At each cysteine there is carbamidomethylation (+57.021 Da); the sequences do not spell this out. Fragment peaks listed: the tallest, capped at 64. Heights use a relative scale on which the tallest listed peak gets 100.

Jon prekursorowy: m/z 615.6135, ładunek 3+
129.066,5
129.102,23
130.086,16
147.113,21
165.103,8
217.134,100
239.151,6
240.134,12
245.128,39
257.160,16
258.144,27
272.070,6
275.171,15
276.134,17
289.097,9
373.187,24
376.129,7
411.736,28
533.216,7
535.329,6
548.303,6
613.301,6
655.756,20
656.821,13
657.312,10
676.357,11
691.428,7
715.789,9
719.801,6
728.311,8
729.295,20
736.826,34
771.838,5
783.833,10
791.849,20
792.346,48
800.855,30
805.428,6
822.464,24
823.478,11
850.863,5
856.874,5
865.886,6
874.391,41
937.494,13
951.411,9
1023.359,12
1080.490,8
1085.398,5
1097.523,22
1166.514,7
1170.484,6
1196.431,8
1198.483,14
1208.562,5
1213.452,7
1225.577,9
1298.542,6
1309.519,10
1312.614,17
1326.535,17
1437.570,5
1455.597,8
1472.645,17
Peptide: PFQCSQCDMRFIQK
Confidence in the match: 0.99
Modified residues: only the fixed ones | Backbone bonds with an ion: 13 of 13 | Protein: Zinc finger protein 148 (ZNF148, Q9UQR1) | Stretches of unproven order: none
Assigned peaks: a2 217.13 | y12-NH3++ 792.35 | y13++ 874.39 | b2 245.13 | y11++ 736.83 | y12++ 800.86 | y6++ 411.74 | y2-NH3 258.14 | y6 822.46 | b3 373.19 | y1-H2O 129.10 | y8 1097.52 | y1 147.11 | b11++ 729.30 | y12-H2O++ 791.85 | b10++ 655.76 | y11 1472.65 | y10 1312.61 | int(FQ) 276.13 | y2-H2O 257.16 | y1-NH3 130.09 | y2 275.17 | y7 937.49 | b8 1023.36 | int(QC) 289.10 | y9 1225.58 | y8-NH3 1080.49 | y11-NH3++ 728.31 | y5 691.43 | b4 533.22 | int(QCS) 376.13 | y4 535.33 | int(MRFI) 548.30 | y13-NH3++ 865.89 | y9++ 613.30 | y9-NH3 1208.56

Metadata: Taxonomy: Homo sapiens. Conditions of this sample: strain: U2OS; treatment: hydroxyurea; time: 24 h; extract: His10-SUMO-2 conjugate purification (denaturing). The enzyme used for digestion was trypsin. Tandem mass spectra were obtained by HCD.